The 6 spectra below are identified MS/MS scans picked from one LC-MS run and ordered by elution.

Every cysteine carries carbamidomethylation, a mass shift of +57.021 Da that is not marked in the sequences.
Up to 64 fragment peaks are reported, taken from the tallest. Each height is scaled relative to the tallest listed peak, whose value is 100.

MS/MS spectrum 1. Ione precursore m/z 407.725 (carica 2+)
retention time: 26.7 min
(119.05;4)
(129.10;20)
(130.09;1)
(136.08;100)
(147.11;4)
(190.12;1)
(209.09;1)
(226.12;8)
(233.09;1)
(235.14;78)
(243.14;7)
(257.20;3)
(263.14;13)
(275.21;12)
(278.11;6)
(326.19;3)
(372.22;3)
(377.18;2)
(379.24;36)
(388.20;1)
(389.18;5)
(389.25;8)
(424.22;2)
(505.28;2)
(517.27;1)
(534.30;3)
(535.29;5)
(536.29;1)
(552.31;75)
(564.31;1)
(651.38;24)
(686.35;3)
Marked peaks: 147.11 y1; 275.21 y2; 389.25 y3; 552.31 y4; 651.38 y5; 326.19 y5^2; 263.14 b2; 129.10 y1-H2O; 130.09 y1-NH3; 257.20 y2-H2O; 372.22 y3-NH3; 534.30 y4-H2O; 535.29 y4-NH3; 235.14 a2; 243.14 int(NK); 278.11 int(YN); 377.18 int(VYN); 505.28 int(VYNK); 136.08 immonium Y
Leading candidate: YVYNKK
How sure: 0.99

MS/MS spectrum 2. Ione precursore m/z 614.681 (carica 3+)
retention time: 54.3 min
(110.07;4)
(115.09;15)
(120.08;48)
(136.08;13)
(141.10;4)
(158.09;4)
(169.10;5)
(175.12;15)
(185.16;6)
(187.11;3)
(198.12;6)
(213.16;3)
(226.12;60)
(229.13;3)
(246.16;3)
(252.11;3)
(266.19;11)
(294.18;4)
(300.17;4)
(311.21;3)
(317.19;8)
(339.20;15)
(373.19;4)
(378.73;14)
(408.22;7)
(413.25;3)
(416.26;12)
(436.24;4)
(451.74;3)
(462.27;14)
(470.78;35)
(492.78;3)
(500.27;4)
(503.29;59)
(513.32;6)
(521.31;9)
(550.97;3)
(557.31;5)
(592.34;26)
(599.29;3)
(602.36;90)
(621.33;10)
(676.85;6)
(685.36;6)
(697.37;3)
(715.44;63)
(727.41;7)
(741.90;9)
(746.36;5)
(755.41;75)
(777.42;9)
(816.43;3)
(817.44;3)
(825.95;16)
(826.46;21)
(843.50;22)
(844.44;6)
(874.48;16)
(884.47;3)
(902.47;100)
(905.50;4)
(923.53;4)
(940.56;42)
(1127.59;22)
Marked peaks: 175.12 y1; 246.16 y2; 317.19 y3; 416.26 y4; 503.29 y5; 602.36 y6; 715.44 y7; 843.50 y8; 940.56 y9; 470.78 y9^2; 158.09 y1-NH3; 229.13 y2-NH3; 300.17 y3-NH3; 413.25 y8-H2O^2; 923.53 y9-NH3; 462.27 y9-NH3^2; 825.95 b15-NH3^2; 169.10 int(VS-H2O); 185.16 int(IV-CO); 187.11 int(VS); 198.12 int(PQ-CO); 213.16 int(IV); 226.12 int(PQ); 252.11 int(HN); 339.20 int(PQI); 373.19 int(FPQ); 110.07 immonium H; 120.08 immonium F; 136.08 immonium Y
Leading candidate: RHNIAYFPQIVSVAAR
How sure: 0.90

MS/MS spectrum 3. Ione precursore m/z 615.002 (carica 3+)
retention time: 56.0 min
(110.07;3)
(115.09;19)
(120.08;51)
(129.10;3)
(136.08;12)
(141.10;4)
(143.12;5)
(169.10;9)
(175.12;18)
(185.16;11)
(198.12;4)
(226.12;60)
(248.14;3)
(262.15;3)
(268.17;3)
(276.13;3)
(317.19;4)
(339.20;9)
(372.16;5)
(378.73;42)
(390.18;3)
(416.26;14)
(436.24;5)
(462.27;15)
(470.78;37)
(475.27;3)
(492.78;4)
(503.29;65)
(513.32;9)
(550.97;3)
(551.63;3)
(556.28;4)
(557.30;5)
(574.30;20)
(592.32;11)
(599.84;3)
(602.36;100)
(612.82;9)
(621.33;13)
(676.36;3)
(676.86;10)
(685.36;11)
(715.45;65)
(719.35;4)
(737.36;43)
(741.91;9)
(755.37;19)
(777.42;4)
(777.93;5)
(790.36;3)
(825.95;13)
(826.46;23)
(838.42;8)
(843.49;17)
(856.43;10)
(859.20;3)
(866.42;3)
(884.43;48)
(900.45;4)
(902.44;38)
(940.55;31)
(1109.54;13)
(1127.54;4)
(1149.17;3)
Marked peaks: 175.12 y1; 317.19 y3; 416.26 y4; 503.29 y5; 602.36 y6; 715.45 y7; 940.55 y9; 470.78 y9^2; 462.27 y9-NH3^2; 198.12 int(PQ-CO); 226.12 int(PQ); 339.20 int(PQI); 110.07 immonium H; 120.08 immonium F; 136.08 immonium Y
Leading candidate: RHN[+0.9840]IAYFPQIVSVAAR
How sure: 0.99

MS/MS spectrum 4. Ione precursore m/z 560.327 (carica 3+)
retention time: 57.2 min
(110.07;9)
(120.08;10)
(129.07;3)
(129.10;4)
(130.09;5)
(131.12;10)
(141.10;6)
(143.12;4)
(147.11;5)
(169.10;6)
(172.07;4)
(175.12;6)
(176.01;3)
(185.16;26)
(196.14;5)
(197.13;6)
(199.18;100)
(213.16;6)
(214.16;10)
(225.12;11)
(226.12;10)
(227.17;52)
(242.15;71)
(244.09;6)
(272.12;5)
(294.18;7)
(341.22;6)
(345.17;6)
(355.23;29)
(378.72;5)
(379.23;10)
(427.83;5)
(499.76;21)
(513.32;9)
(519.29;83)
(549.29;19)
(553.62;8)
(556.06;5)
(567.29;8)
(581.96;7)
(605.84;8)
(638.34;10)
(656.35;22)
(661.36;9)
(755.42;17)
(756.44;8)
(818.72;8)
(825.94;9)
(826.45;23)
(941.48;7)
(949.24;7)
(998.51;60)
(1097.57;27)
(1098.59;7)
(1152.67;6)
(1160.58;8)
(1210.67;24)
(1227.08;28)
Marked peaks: 147.11 y1; 294.18 y2; 519.29 y4; 656.35 y5; 755.42 y6; 826.45 y7; 941.48 y8; 998.51 y9; 499.76 y9^2; 1097.57 y10; 549.29 y10^2; 605.84 y11^2; 227.17 b2; 129.10 y1-H2O; 130.09 y1-NH3; 199.18 a2; 185.16 int(LV-CO); 213.16 int(LV); 214.16 int(LQ-CO); 226.12 int(PQ); 242.15 int(LQ); 244.09 int(GDA); 272.12 int(VGD); 341.22 int(QLV); 355.23 int(ILQ); 110.07 immonium H; 120.08 immonium F
Leading candidate: LILQLVGDAVHPQFK via the M+1 peak
How sure: 0.90

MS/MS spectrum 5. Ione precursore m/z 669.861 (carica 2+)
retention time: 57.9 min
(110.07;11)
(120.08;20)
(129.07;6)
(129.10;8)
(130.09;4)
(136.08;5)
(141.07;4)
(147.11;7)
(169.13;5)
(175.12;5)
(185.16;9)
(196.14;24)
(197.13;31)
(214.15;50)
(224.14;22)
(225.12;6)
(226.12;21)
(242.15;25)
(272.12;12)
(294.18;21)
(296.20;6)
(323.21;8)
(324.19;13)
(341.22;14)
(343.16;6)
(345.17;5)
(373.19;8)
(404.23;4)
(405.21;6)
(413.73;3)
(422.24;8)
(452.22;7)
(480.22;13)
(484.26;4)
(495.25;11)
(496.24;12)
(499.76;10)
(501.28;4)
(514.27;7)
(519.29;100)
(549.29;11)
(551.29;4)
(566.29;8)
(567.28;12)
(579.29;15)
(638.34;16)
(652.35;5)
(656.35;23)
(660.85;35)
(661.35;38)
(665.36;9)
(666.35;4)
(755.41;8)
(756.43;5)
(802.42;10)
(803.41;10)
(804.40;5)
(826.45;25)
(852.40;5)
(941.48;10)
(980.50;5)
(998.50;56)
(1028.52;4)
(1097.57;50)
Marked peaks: 147.11 y1; 294.18 y2; 422.24 y3; 519.29 y4; 656.35 y5; 755.41 y6; 826.45 y7; 413.73 y7^2; 941.48 y8; 998.50 y9; 499.76 y9^2; 1097.57 y10; 549.29 y10^2; 242.15 b2; 341.22 b3; 129.10 y1-H2O; 130.09 y1-NH3; 404.23 y3-H2O; 405.21 y3-NH3; 501.28 y4-H2O; 980.50 y9-H2O; 224.14 b2-H2O; 225.12 b2-NH3; 323.21 b3-H2O; 324.19 b3-NH3; 495.25 b5-H2O; 496.24 b5-NH3; 566.29 b6-H2O; 567.28 b6-NH3; 665.36 b7-H2O; 666.35 b7-NH3; 802.42 b8-H2O; 803.41 b8-NH3; 1028.52 b10-NH3; 514.27 b10-H2O^2; 214.15 a2; 660.85 precursor-H2O^2; 661.35 precursor-NH3^2; 226.12 int(PQ); 272.12 int(VGD); 343.16 int(VGDA); 373.19 int(PQF); 110.07 immonium H; 120.08 immonium F
Leading candidate: QLVGDAVHPQFK
How sure: 0.99

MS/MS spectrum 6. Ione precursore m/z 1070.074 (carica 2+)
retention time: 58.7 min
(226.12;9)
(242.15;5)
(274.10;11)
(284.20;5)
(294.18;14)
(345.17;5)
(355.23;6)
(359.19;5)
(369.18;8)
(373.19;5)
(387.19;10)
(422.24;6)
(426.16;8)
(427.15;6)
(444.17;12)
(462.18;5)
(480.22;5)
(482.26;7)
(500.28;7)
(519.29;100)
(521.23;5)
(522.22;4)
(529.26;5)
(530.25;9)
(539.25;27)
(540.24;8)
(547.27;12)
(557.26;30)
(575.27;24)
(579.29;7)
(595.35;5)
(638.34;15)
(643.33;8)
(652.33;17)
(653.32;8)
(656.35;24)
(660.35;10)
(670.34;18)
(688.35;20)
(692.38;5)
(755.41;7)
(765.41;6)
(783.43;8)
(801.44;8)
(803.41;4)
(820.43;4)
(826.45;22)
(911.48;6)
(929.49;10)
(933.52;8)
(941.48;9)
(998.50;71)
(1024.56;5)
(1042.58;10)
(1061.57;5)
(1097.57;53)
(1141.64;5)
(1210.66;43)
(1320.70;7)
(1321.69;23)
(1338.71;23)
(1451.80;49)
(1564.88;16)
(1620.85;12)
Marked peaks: 294.18 y2; 422.24 y3; 519.29 y4; 656.35 y5; 755.41 y6; 826.45 y7; 941.48 y8; 998.50 y9; 1097.57 y10; 1210.66 y11; 1338.71 y12; 1451.80 y13; 1564.88 y14; 462.18 b5; 575.27 b6; 688.35 b7; 801.44 b8; 929.49 b9; 1042.58 b10; 1141.64 b11; 1620.85 b16; 1320.70 y12-H2O; 1321.69 y12-NH3; 444.17 b5-H2O; 557.26 b6-H2O; 670.34 b7-H2O; 783.43 b8-H2O; 911.48 b9-H2O; 1024.56 b10-H2O; 547.27 a6; 660.35 a7; 226.12 int(PQ); 242.15 int(LQ); 274.10 int(SEG); 284.20 int(GLI); 355.23 int(ILQ); 373.19 int(PQF); 387.19 int(SEGL)
Leading candidate: STSEGLILQLVGDAVHPQFK
How sure: 0.99

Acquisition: Organism: Homo sapiens. Fragmentation was done with HCD.